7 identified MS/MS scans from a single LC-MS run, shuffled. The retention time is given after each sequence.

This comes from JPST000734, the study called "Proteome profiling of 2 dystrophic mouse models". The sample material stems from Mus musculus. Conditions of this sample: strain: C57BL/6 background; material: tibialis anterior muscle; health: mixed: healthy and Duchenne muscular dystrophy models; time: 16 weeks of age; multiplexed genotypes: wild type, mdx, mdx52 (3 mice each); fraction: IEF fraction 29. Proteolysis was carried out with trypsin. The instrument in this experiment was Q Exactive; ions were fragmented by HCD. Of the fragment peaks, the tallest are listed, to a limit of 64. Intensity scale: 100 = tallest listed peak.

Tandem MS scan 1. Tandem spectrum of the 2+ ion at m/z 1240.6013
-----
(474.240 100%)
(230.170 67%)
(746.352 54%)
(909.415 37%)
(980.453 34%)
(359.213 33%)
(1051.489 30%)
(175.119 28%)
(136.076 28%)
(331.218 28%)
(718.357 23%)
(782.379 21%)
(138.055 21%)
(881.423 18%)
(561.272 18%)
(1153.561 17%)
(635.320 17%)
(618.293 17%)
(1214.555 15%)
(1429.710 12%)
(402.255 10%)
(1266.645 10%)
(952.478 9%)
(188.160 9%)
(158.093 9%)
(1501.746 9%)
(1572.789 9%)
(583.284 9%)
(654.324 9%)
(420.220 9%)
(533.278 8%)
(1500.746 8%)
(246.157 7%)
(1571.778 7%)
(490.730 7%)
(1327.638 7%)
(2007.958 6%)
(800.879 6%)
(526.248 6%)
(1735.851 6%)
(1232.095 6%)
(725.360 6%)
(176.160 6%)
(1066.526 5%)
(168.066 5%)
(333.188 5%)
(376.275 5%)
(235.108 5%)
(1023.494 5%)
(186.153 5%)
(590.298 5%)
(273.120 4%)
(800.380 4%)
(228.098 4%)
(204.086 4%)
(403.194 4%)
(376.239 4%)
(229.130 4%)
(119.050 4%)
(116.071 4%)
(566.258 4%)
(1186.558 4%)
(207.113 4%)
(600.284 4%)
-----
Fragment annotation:
- y1, 175.119
- y2, 246.157
- y3, 333.188
- y4, 420.220
- y5, 583.284
- y6, 654.324
- y7, 725.360
- y8, 782.379
- y10, 952.478
- y11, 1066.526
- y12, 1153.561
- y13, 1266.645
- y14, 1429.710
- y15, 1500.746
- y16, 1571.778
- b1, 359.213
- b2, 474.240
- b3, 561.272
- b4, 618.293
- b5, 746.352
- b6, 909.415
- b7, 980.453
- b8, 1051.489
- b9, 1214.555
- b10, 1327.638
- y1-NH3, 158.093
- y2-NH3, 229.130
- y4-NH3, 403.194
- y5-NH3, 566.258
- b4-H2O, 600.284
- a1, 331.218
- a3, 533.278
- a4, 590.298
- a5, 718.357
- a6, 881.423
- a8, 1023.494
- a9, 1186.558
- precursor-NH3²⁺, 1232.095
- internal-YA-CO, 207.113
- internal-YA, 235.108
- internal-SGQ, 273.120
- immonium Y, 136.076
- whole tag, 230.170
- y15 13C, 1501.746
- y16 13C, 1572.789
Suggested sequence: [TMT6plex]-EDSGQYAAYISNAVGAAYSSAR, near certain
Elution time: 55.1 minutes

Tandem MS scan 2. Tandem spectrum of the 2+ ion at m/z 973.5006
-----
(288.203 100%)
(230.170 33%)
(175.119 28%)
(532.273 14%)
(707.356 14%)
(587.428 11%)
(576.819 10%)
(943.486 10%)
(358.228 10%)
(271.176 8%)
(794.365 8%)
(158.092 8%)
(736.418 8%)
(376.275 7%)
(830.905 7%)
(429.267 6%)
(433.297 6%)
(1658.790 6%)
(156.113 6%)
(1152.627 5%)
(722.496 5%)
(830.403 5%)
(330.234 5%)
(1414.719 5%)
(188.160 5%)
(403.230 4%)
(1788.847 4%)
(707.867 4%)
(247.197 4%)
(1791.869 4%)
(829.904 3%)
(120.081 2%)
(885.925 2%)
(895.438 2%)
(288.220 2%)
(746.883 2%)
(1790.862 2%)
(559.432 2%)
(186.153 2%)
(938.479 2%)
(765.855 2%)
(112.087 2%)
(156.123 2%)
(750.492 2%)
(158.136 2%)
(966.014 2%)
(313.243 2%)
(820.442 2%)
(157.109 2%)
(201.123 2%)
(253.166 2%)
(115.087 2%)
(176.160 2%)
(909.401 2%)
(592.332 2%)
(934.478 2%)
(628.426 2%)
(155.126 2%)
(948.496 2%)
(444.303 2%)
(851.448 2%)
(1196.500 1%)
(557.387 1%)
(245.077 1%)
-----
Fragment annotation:
- y1, 175.119
- y2, 288.203
- y3, 403.230
- y4, 532.273
- y6, 794.365
- y7, 909.401
- y10, 1196.500
- b1, 587.428
- b2, 750.492
- b6, 1152.627
- b6²⁺, 576.819
- b8, 1414.719
- b8²⁺, 707.867
- b10, 1658.790
- b10²⁺, 829.904
- y1-H2O, 157.109
- y1-NH3, 158.092
- y2-NH3, 271.176
- a1, 559.432
- a2, 722.496
- internal-ED, 245.077
- immonium R-NH3, 112.087
- immonium F, 120.081
- whole tag, 230.170
- b10²⁺ 13C, 830.403
- b10²⁺ 13C2, 830.905
Suggested sequence: [TMT6plex]-K[TMT6plex]YTGEDFDEDLR, near certain
Elution time: 37.9 minutes

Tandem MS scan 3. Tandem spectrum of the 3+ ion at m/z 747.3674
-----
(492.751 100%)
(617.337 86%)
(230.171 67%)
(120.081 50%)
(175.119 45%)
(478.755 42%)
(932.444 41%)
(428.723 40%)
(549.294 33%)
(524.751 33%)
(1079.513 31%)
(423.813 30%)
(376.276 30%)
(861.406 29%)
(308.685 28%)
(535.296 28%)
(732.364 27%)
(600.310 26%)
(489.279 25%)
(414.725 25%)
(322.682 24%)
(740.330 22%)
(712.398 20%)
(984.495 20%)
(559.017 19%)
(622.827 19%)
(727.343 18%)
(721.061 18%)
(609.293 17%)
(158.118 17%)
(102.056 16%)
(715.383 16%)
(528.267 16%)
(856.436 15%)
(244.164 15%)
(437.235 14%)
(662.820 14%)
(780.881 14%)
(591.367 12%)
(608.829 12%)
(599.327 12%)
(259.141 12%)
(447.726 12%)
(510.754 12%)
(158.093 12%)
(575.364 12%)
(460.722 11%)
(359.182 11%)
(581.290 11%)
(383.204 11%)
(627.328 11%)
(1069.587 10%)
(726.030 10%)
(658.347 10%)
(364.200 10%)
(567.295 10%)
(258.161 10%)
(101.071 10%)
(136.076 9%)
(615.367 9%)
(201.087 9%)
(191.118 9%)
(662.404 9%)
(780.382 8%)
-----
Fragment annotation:
- y1, 175.119
- y5, 489.279
- y6, 617.337
- y7, 732.364
- y8, 861.406
- y9, 932.444
- y10, 1079.513
- b2²⁺, 258.161
- b3²⁺, 322.682
- b5²⁺, 460.722
- b6²⁺, 524.751
- b7²⁺, 581.290
- y1-NH3, 158.093
- y2-NH3, 259.141
- y6-H2O, 599.327
- y6-NH3, 600.310
- b3-NH3, 627.328
- b5-CH4SO, 856.436
- b6-CH4SO, 984.495
- precursor-CH4SO³⁺, 726.030
- immonium Q, 101.071
- immonium E, 102.056
- immonium F, 120.081
- whole tag, 230.171
Suggested sequence: [TMT6plex]-REEM[Oxidation]EQLFAEDQGGVTR, near certain
Elution time: 32.8 minutes

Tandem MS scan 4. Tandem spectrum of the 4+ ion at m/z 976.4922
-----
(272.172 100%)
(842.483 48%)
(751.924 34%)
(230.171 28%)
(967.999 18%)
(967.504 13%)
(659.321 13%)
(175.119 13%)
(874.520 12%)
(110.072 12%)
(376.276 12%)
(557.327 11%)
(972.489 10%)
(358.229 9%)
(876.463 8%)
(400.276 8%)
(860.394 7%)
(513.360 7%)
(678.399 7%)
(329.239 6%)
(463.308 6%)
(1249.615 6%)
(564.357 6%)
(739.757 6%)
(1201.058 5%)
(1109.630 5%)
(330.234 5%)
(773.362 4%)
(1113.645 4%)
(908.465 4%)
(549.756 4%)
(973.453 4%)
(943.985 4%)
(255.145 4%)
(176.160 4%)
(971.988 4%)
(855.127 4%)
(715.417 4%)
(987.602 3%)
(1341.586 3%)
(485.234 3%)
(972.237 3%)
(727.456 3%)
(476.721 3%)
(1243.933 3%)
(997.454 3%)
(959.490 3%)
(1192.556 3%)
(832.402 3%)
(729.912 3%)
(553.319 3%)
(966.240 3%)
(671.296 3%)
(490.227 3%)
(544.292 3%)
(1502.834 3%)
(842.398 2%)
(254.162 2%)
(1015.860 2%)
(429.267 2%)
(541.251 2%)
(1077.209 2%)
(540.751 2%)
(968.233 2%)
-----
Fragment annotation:
- y1, 376.276
- y2, 463.308
- y3, 564.357
- y4, 678.399
- y6, 874.520
- y7, 987.602
- y11, 1502.834
- y11²⁺, 751.924
- y15³⁺, 739.757
- b1, 358.229
- b3, 544.292
- b4, 659.321
- b5, 773.362
- b6, 860.394
- b7, 997.454
- b8²⁺, 549.756
- b10, 1341.586
- b10²⁺, 671.296
- b17²⁺, 1201.058
- b7-H2O²⁺, 490.227
- b8-H2O²⁺, 540.751
- b17-NH3²⁺, 1192.556
- a1, 330.234
- a6, 832.402
- precursor-H2O⁴⁺, 971.988
- precursor-NH3⁴⁺, 972.237
- internal-DLEK[TMT6plex], 715.417
- immonium H, 110.072
- whole tag, 230.171
- b8-H2O²⁺ 13C, 541.251
- precursor-NH3⁴⁺ 13C, 972.489
Suggested sequence: [TMT6plex]-QGEDNSHTQDTEDLEK[TMT6plex]DTREELPVNTSK[TMT6plex], near certain
Elution time: 36.0 minutes

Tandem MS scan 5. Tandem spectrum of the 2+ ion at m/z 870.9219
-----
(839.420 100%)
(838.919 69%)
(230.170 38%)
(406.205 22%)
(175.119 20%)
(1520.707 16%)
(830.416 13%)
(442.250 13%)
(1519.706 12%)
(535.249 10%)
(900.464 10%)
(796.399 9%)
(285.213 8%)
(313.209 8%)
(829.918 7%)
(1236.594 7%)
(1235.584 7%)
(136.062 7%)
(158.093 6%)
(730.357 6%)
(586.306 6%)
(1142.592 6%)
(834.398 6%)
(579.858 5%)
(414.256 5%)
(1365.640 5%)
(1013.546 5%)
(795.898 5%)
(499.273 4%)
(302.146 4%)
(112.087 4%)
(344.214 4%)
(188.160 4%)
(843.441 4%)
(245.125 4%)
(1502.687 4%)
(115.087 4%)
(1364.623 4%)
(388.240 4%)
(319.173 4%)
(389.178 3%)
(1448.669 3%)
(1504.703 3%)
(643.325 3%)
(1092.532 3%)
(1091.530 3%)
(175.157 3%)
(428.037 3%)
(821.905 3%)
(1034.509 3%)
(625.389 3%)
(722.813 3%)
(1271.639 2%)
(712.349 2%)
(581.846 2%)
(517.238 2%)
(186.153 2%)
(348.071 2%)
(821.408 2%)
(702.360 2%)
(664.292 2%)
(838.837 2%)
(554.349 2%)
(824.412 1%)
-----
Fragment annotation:
- y1, 175.119
- y3, 319.173
- y4, 406.205
- y5, 535.249
- y6, 664.292
- y8, 834.398
- y10, 1034.509
- y11, 1091.530
- y13, 1235.584
- y14, 1364.623
- y1-NH3, 158.093
- y2-NH3, 245.125
- y3-NH3, 302.146
- y4-NH3, 389.178
- y5-H2O, 517.238
- b2-CH4SO, 442.250
- b3-CH4SO, 499.273
- b4-CH4SO, 586.306
- b5-CH4SO, 643.325
- b6-CH4SO, 730.357
- b7-CH4SO, 843.441
- b8-CH4SO, 900.464
- b9-CH4SO, 1013.546
- b10-CH4SO, 1142.592
- b11-CH4SO, 1271.639
- precursor-CH4SO²⁺, 838.919
- immonium R-NH3, 112.087
- whole tag, 230.170
- precursor-CH4SO²⁺ 13C, 839.420
- y11 13C, 1092.532
- y13 13C, 1236.594
Suggested sequence: [TMT6plex]-M[Oxidation]EGSGSLGLEESGSR, near certain
Elution time: 30.7 minutes

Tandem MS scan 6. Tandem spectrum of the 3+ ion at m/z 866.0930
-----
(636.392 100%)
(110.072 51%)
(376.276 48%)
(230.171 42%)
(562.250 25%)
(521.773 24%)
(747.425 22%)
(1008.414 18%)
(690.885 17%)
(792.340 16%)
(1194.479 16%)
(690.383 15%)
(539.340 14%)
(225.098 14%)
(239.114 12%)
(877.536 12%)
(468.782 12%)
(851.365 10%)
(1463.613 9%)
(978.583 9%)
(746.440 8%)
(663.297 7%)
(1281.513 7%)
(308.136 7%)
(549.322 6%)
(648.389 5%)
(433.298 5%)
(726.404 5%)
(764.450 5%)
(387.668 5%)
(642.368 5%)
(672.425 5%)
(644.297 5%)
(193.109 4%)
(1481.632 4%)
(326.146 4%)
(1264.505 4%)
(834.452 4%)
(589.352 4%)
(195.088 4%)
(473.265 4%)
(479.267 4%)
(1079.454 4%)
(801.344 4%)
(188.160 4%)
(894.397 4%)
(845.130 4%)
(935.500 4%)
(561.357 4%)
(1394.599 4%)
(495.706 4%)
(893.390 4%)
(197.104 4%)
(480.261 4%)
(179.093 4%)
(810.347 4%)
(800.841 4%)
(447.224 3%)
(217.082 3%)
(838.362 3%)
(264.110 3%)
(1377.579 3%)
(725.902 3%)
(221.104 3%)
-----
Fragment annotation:
- y1, 376.276
- y2, 539.340
- y3, 636.392
- y4, 764.450
- y5, 877.536
- y6, 978.583
- b2, 447.224
- b3, 562.250
- b4, 663.297
- b5, 792.340
- b6, 893.390
- b7, 1008.414
- b8, 1079.454
- b9, 1194.479
- b10, 1281.513
- b11, 1394.599
- b12, 1481.632
- y4-H2O, 746.440
- y4-NH3, 747.425
- y7-H2O²⁺, 549.322
- b12-H2O, 1463.613
- b13-H2O²⁺, 800.841
- b14-H2O²⁺, 851.365
- internal-SH-CO, 197.104
- internal-DT, 217.082
- internal-HT-H2O, 221.104
- internal-SH, 225.098
- internal-HT, 239.114
- internal-SHT-H2O, 308.136
- internal-SHT, 326.146
- internal-HTLQ, 480.261
- immonium H, 110.072
- whole tag, 230.171
- b13-H2O²⁺ 13C, 801.344
- b6 13C, 894.397
Suggested sequence: [TMT6plex]-GC[Carbamidomethyl]DTETDADSLSHTLQPYK[TMT6plex], near certain
Elution time: 43.1 minutes

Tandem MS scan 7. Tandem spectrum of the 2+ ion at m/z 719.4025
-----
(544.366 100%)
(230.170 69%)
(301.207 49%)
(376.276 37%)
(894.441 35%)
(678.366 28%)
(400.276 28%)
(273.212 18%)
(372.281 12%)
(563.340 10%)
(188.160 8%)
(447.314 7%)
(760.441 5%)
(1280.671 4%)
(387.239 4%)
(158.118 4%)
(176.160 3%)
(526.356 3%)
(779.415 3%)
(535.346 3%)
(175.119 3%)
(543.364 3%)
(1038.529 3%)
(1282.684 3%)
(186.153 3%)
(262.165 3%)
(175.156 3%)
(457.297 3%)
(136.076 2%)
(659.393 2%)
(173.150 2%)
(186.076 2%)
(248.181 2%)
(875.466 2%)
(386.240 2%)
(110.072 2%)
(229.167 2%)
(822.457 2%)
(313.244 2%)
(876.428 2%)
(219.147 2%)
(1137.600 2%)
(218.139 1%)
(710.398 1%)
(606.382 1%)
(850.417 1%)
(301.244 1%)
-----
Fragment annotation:
- y1, 376.276
- y2, 447.314
- y3, 544.366
- y4, 659.393
- y5, 760.441
- y6, 875.466
- y7, 1038.529
- y8, 1137.600
- b1, 301.207
- b2, 400.276
- b3, 563.340
- b4, 678.366
- b5, 779.415
- b6, 894.441
- y3-H2O, 526.356
- b6-H2O, 876.428
- a1, 273.212
- a2, 372.281
- a3, 535.346
- precursor-H2O²⁺, 710.398
- immonium Y, 136.076
- whole tag, 230.170
Suggested sequence: [TMT6plex]-AVYDTDPAK[TMT6plex], near certain
Elution time: 33.2 minutes